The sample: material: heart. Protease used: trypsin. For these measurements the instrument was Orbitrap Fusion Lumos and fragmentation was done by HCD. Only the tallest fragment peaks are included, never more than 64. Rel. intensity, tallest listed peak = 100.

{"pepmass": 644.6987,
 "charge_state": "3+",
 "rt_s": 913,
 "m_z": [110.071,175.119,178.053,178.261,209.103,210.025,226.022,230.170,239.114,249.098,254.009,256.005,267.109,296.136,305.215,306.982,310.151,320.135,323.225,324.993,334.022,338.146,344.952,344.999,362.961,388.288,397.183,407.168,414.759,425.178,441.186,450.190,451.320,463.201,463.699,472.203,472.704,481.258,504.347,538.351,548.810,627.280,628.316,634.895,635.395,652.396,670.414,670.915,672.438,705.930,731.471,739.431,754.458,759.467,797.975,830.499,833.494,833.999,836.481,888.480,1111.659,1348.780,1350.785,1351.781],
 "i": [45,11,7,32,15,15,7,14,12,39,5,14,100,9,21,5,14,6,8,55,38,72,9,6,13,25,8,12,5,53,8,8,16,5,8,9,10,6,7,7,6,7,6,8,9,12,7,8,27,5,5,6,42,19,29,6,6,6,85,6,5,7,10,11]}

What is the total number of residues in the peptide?
Length: 13 residues.

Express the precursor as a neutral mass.
First m/z − 1.00728, then × 3: 1931.074 Da.

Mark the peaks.
ion	m/z
imm(H)	110.071
internal HA	209.103
a2	239.114
b2-H2O	249.098
b2	267.109
internal HAS	296.136
cleaved tag	305.215
a3	310.151
b3-H2O	320.135
b3	338.146
a4	397.183
b4-H2O	407.168
b4	425.178
y1	451.320
internal AK[TMTpro]	504.347
y2	538.351
b8++	548.810
y6++	634.895
y6++ M+1	635.395
y3	652.396
y7++	670.414
y7++ M+1	670.915
internal PAAK[TMTpro]	672.438
y8++	705.930
y4	739.431
y9++	754.458
y10++	797.975
y11++	833.494
y11++ M+1	833.999
y5	836.481

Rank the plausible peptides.
[Acetyl]-SHASPAAK[TMTpro]PSNSK[TMTpro]
Posterior probability: 99%

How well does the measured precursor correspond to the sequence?
The calculated value is m/z 644.6980, and the resulting error is +1.1 ppm.

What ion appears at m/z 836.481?
Ion y5 is the peak at m/z 836.481: the last 5 residues (PSNSK), charge 1+.

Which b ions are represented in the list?
b2, b3, b4 and b8.

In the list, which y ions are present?
y1, y2, y3, y4, y5, y6, y7, y8, y9, y10 and y11.